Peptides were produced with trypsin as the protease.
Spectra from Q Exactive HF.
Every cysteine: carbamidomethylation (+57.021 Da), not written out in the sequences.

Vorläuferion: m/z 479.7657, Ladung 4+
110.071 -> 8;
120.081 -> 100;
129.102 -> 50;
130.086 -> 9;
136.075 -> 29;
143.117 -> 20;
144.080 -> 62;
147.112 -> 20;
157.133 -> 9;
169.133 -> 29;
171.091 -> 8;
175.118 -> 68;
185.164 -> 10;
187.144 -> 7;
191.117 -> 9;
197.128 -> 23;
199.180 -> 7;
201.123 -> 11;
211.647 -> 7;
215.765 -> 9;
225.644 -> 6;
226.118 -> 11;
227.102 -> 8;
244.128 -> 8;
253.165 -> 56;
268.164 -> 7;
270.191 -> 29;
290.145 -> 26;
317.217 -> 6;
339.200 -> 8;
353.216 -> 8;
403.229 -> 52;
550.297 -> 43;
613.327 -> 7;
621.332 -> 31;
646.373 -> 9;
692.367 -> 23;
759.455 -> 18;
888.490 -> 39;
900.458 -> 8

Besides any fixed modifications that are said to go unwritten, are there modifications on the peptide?
Yes - oxidation on M4.

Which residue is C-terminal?
Arginine (R).

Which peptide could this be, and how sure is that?
LRPM(+15.99)TGLDKPVAAFLDR
Probability: 99%
Also possible: n/a

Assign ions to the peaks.
y1 175.118, y2 290.145, y3 403.229, y4 550.297, y5 621.332, y6 692.367, y8 888.490, b2 270.191, b8 900.458, b2-NH3 253.165, internal PV-CO 169.133, internal PV 197.128, internal DK 244.128, internal PVA 268.164, internal PVAA 339.200, immonium F 120.081

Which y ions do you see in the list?
y1, y2, y3, y4, y5, y6 and y8.

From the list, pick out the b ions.
b2 and b8.

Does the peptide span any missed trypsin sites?
No missed cleavages.